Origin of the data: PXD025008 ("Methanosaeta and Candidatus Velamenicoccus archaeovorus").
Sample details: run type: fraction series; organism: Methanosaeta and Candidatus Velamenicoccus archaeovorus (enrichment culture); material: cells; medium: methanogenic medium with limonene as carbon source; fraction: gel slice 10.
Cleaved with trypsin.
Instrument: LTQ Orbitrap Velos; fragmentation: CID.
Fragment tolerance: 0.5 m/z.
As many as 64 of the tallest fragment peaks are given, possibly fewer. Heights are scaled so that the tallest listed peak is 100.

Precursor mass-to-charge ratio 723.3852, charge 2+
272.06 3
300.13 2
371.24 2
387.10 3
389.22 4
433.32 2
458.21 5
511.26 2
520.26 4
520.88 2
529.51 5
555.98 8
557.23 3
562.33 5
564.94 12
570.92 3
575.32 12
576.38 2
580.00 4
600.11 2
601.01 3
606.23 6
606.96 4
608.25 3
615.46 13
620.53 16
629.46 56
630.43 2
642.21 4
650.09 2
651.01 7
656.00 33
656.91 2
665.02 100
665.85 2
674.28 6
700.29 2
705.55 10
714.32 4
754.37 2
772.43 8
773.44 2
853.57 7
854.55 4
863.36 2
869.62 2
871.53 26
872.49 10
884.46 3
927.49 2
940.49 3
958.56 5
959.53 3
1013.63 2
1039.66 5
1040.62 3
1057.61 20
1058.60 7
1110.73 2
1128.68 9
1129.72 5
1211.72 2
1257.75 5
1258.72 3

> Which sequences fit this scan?
EFREPIVSVAEAV, probability 99%

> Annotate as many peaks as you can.
y4-H2O = 371.24, y4 = 389.22, b3 = 433.32, b10-H2O^2 = 555.98, b4 = 562.33, b10^2 = 564.94, y6 = 575.32, y6 13C = 576.38, b11-H2O^2 = 620.53, b11^2 = 629.46, b12-H2O^2 = 656.00, b12^2 = 665.02, b6 = 772.43, b6 13C = 773.44, b7-H2O = 853.57, b7 = 871.53, b7 13C = 872.49, y9 = 884.46, b8-H2O = 940.49, b8 = 958.56, b8 13C = 959.53, b9-H2O = 1039.66, b9 = 1057.61, b9 13C = 1058.60, b10 = 1128.68, b10 13C = 1129.72, b11 = 1257.75, b11 13C = 1258.72

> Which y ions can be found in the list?
y4, y6 and y9.

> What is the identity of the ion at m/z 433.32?
The annotation at m/z 433.32 is b3, which stands for the first 3 residues (EFR), charge 1+.

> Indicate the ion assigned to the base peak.
What appears at m/z 665.02 is b12^2, namely the first 12 residues (EFREPIVSVAEA), charge 2+.

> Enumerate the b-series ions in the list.
b3, b4, b6, b7, b8, b9, b10, b11 and b12.